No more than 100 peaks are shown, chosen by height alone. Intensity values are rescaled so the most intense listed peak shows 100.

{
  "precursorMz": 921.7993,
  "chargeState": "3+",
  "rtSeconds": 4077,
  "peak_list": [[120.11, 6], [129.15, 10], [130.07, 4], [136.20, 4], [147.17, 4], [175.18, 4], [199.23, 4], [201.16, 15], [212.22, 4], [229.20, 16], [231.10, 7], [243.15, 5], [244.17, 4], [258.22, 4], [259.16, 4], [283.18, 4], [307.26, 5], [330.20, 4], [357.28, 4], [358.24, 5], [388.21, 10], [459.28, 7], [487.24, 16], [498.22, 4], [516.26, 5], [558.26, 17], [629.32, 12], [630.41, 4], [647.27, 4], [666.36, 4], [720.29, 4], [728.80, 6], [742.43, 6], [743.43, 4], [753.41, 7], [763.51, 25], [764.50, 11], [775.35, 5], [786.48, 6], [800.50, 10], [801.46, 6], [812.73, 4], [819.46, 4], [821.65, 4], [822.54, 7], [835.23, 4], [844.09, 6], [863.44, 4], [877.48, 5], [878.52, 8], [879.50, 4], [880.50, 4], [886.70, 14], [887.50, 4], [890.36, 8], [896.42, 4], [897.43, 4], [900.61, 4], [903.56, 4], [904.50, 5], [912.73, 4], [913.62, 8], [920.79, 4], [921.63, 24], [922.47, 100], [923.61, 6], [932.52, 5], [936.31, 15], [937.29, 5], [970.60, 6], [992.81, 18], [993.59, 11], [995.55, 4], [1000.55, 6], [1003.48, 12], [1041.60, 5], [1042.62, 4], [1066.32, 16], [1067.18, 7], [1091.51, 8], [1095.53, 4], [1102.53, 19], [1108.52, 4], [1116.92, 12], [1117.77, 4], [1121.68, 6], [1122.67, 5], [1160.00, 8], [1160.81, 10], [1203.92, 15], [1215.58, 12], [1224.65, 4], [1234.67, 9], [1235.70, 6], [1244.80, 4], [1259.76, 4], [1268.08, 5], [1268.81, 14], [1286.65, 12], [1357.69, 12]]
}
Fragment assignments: 175.18 [y1]; 666.36 [y6]; 763.51 [y7]; 878.52 [y8]; 1234.67 [y11]; 786.48 [y14^2]; 886.70 [y16^2]; 936.31 [y17^2]; 992.81 [y18^2]; 1066.32 [y19^2]; 1116.92 [y20^2]; 1160.00 [y21^2]; 1203.92 [y22^2]; 229.20 [b2]; 358.24 [b3]; 201.16 [a2]; 330.20 [a3]; 120.11 [imm F]; 764.50 [y7 13C]; 879.50 [y8 13C]; 1235.70 [y11 13C]
Call: VEESSTFLVEASHILKDDPFSSVAR, very strong
PTMs: none
Mass error: -0.1 ppm
Backbone bonds with an ion: 14 of 24
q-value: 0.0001
Protein: Vinculin (A0A913WQC0)
Taxon: Exaiptasia diaphana
Observed mass: 2762.376 Da

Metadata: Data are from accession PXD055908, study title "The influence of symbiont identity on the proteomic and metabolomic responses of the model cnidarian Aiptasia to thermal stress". Species: Exaiptasia diaphana. Experimental condition: material: host tissue fraction (symbionts removed). Protease: trypsin. The mass spectrometer used was Orbitrap Fusion Lumos, with HCD as the fragmentation method. Fragment tolerance: 0.5 m/z.